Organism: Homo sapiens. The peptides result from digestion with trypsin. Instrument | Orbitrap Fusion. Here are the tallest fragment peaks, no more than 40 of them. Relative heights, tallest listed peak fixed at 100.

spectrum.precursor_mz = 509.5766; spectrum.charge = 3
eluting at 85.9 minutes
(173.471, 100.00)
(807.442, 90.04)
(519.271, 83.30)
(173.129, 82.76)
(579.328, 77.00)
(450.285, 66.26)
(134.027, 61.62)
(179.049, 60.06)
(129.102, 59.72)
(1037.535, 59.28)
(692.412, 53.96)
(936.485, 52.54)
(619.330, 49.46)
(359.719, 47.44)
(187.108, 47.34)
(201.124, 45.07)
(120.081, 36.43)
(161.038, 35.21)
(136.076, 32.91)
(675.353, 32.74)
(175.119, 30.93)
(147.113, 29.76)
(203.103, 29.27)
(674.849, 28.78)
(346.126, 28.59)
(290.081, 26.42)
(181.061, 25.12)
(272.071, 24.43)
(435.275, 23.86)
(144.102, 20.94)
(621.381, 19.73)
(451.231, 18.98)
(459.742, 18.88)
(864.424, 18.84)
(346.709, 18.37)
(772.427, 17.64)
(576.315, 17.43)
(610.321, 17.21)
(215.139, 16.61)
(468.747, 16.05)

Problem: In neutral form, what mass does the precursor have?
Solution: Subtract 1.00728 from the m/z and multiply the result by 3: 1525.708 Da.

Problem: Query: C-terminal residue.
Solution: The residue is lysine (K).

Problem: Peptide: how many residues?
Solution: 12 residues in total.

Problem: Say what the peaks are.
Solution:
* 147.113 = y1 +K
* 450.285 = y3 +FR
* 579.328 = y4 +E
* 692.412 = y5 +L
* 346.709 = y5++
* 807.442 = y6 +D
* 936.485 = y7 +E
* 468.747 = y7++
* 1037.535 = y8 +T
* 519.271 = y8++
* 619.330 = y10++ +SL
* 290.081 = b2 +C(cm)Q
* 129.102 = y1-H2O
* 459.742 = y7-H2O++
* 610.321 = y10-H2O++
* 674.849 = y11-NH3++
* 272.071 = b2-H2O
* 134.027 = a1
* 173.129 = int. SL-CO
* 201.124 = int. SL
* 215.139 = int. LT
* 346.126 = int. TED
* 120.081 = imm. F
* 675.353 = y11-NH3++ M+1

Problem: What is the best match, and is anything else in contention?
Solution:
1. C(cm)QSLTEDLEFRK (prob. 0.99)

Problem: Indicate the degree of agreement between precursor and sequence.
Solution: m/z calculated: 509.5767. Resulting error: -0.2 ppm.